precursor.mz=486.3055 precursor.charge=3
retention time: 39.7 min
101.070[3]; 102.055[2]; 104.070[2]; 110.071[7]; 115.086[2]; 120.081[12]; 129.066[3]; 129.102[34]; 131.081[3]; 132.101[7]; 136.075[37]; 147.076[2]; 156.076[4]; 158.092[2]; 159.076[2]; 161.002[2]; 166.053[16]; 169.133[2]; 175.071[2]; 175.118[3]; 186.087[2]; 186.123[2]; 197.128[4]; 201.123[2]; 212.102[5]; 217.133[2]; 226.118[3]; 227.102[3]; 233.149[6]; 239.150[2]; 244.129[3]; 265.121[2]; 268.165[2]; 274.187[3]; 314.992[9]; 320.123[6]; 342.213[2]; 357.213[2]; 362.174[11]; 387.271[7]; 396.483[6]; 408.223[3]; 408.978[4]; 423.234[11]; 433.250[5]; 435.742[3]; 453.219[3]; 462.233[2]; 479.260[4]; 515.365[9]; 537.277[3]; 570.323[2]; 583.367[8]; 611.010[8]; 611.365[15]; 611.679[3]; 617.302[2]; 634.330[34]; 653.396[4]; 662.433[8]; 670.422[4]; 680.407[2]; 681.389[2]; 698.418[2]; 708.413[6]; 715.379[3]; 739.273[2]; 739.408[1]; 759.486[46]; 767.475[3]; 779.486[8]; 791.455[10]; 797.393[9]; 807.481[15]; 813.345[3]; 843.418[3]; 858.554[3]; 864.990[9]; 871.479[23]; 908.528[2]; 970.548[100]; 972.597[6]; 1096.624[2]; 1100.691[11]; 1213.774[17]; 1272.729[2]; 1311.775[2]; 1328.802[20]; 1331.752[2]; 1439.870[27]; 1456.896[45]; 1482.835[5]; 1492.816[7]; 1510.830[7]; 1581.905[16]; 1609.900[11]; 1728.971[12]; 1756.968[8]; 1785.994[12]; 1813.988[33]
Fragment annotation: y1 +R 175.118 | y2 +V 274.187 | y3 +I 387.271 | y4 +K 515.365 | y5 +F 662.433 | y6 +P 759.486 | y7 +V 858.554 | y8 +N 972.597 | y9 +K 1100.691 | y10 +I 1213.774 | y11 +D 1328.802 | b2 +KD 244.129 | b3 +I 357.213 | b6 +KNV 698.418 | y1-NH3 158.092 | y11-NH3 1311.775 | b2-H2O 226.118 | b2-NH3 227.102 | b6-H2O 680.407 | b6-NH3 681.389 | a6 670.422 | parent 1456.896 | internal KNV 342.213 | Imm-F 120.081
Possible identities:
- KDIKNVPFKIVR (almost certain, 99%)
Modifications: none; Formula: C68H117N19O16; Monoisotopic mass: 1455.8926 Da; Precursor error: +1.4 ppm; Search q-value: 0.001; Taxon: Homo sapiens; Order not shown by the fragments: none

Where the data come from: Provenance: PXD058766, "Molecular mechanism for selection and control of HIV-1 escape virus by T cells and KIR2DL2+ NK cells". The study's record names Homo sapiens and Human immunodeficiency virus 1. The sample: strain: CD4.221-C*12:02; material: B lymphoblastoid cells; treatment: HIV-1 NL4-3 infection; genotype: virus wild type; time: 3 days post infection; extract: HLA class I peptides (W6/32 immunoprecipitation); fraction: odd fraction pool. Prep note: protease digestion skipped. The mass spectrometer was Q Exactive HF.